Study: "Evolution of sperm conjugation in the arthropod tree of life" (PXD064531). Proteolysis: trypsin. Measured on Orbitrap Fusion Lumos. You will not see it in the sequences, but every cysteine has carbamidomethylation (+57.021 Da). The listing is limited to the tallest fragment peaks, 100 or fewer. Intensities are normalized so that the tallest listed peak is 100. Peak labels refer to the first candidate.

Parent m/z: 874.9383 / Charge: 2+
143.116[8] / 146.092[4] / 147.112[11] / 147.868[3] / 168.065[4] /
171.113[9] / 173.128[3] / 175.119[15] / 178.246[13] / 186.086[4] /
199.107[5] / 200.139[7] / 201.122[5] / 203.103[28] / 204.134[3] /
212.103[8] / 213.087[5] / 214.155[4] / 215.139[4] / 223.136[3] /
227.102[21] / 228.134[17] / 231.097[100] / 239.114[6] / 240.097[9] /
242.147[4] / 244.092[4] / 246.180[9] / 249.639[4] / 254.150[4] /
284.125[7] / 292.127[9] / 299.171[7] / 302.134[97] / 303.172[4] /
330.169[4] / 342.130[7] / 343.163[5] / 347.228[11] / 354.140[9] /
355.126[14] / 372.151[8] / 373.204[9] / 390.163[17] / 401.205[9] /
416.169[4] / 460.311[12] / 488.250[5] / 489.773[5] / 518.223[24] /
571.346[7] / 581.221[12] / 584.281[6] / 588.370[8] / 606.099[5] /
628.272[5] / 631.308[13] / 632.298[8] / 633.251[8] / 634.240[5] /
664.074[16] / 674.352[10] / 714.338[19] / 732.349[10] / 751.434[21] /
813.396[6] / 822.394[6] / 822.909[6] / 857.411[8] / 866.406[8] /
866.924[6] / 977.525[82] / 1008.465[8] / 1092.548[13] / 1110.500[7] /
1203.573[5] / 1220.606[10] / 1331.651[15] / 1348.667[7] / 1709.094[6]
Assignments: y1 +K at 147.112 | y2 +V at 246.180 | y3 +T at 347.228 | y4 +L at 460.311 | y5 +Q at 588.370 | y6 +Y at 751.434 | y8 +PE at 977.525 | y9 +D at 1092.548 | y10 +Q at 1220.606 | y11 +Q at 1348.667 | b2 +TE at 231.097 | b3 +A at 302.134 | b4 +V at 401.205 | y5-17 at 571.346 | y10-17 at 1203.573 | y11-17 at 1331.651 | b2-18 at 213.087 | b3-18 at 284.125 | a2 at 203.103 | a4 at 373.204 | int(AV-28) at 143.116 | int(AV) at 171.113 | int(TV-28) at 173.128 | int(PE-28) at 199.107 | int(VQ-28) at 200.139 | int(TV) at 201.122 | int(QL-28) at 214.155 | int(LT) at 215.139 | int(PE) at 227.102 | int(VQ) at 228.134 | int(QL) at 242.147 | int(QD) at 244.092 | int(YQ) at 292.127 | int(AVQ) at 299.171 | int(DPE) at 342.130 | int(QQD) at 372.151 | int(PEY) at 390.163 | int(PEYQ) at 518.223 | int(PEYQL) at 631.308 | int(PEYQLT) at 732.349
Putative IDs: {"TEAVQQDPEYQLTVK": "99%"}
Mods: none; Formula: C76H121N19O28; Calculated monoisotopic mass: 1747.8628 Da; Precursor error: -0.5 ppm; Protein: Cyclase (g.23631, A0A1B6GKZ7); Residues: 101-115; Order not shown by the fragments: T1-E2, P8-E9